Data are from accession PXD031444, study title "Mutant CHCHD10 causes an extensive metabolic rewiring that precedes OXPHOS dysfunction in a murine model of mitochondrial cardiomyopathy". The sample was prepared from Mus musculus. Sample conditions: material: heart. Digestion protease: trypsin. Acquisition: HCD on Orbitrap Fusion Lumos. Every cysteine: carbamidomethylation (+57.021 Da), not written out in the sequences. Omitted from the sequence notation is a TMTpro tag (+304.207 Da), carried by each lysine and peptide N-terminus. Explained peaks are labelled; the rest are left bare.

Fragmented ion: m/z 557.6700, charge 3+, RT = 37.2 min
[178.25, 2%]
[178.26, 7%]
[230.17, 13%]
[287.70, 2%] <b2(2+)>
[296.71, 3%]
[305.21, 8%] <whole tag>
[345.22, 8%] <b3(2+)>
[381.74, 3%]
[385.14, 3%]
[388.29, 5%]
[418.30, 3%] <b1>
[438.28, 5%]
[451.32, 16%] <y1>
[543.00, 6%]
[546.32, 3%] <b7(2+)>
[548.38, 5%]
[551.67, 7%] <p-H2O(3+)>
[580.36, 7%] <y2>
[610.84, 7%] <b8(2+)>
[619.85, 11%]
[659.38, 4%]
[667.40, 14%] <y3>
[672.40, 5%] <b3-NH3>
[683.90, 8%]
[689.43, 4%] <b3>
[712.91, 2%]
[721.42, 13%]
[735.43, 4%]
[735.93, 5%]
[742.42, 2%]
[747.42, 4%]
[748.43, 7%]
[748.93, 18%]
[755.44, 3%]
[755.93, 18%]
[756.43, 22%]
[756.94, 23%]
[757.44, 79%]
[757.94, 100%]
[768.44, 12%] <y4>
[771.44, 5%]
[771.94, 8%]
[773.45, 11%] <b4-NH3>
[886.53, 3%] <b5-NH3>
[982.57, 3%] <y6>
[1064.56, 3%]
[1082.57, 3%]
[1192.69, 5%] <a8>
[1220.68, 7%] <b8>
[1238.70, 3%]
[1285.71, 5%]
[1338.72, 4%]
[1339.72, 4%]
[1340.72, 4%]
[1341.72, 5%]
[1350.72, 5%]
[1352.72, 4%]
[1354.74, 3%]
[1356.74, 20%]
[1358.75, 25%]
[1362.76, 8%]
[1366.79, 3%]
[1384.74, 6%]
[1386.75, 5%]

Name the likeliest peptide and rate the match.
LRDTLTSEK
Confidence in the match: firm, 99%